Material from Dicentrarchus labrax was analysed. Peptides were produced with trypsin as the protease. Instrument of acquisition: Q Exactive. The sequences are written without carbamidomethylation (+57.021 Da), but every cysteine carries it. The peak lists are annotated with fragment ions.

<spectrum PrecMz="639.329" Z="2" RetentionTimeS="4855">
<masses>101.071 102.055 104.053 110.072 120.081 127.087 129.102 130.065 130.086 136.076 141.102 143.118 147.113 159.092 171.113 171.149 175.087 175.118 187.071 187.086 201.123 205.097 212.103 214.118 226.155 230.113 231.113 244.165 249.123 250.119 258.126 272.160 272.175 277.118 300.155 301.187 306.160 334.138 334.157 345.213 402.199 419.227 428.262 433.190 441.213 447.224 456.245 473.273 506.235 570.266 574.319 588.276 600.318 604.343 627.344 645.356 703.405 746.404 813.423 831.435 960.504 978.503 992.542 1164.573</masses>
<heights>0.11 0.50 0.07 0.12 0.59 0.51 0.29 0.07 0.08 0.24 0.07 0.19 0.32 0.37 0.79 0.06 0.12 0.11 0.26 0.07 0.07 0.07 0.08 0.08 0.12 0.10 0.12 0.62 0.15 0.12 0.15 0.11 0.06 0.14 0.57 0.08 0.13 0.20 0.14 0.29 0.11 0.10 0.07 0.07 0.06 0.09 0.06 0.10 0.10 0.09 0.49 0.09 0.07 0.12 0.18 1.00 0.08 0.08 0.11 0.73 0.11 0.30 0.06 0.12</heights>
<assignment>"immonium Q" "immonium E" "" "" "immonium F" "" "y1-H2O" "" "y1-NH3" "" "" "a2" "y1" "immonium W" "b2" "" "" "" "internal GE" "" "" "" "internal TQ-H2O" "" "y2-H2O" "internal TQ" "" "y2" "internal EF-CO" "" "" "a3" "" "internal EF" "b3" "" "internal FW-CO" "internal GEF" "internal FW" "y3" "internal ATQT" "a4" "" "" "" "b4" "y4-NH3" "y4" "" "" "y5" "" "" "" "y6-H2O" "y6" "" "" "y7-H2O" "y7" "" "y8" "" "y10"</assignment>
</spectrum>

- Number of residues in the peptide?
  Number of residues: 11.

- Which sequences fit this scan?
  LGEFWATQTPK
Confidence in the match: 0.99

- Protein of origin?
  High mobility group protein B2 (A0A8P4G850), residues 132 to 142.

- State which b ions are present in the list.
  b2, b3 and b4.